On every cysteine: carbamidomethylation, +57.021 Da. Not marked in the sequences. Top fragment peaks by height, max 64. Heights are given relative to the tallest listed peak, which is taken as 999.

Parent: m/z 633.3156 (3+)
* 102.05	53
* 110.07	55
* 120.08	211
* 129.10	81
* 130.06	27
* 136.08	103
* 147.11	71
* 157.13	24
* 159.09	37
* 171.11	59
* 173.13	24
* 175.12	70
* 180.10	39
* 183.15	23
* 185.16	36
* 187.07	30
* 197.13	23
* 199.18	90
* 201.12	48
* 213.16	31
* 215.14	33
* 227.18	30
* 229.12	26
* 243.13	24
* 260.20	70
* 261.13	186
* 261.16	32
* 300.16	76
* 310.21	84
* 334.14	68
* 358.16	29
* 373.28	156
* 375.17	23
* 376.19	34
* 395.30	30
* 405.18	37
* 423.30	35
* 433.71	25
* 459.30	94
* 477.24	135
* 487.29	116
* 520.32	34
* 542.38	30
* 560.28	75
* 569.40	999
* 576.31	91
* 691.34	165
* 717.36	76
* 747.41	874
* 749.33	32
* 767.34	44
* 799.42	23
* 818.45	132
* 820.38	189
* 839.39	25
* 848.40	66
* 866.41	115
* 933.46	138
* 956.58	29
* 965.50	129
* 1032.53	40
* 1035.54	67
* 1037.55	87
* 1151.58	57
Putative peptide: NKM[+15.9949]EFTVVLEDVTSNR [firm]
PTMs: oxidation on M3; Formula: C80H132N22O29S; Calculated mass: 1896.9251 Da; Precursor error: -0.1 ppm; Bond coverage: 9 of 15; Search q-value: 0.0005; Neutral mass: 1896.925 Da; Order not fixed by the main ion series: N1-T6, S14-N15
Assignments:
imm(E)	102.05
imm(F)	120.08
y1	175.12
LED internal	358.16
b6-H2O^2	375.17
y3	376.19
KM[+15.9949]E internal	405.18
b7^2	433.71
y4	477.24
y5	576.31
y6	691.34
b6-H2O	749.33
b6	767.34
y7	820.38
b7-H2O	848.40
b7	866.41
y8	933.46
y9	1032.53

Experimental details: The sample material stems from Nicotiana benthamiana. Cleaved with trypsin. Where isotope peaks gave a fragment's charge, it was converted to its singly charged m/z.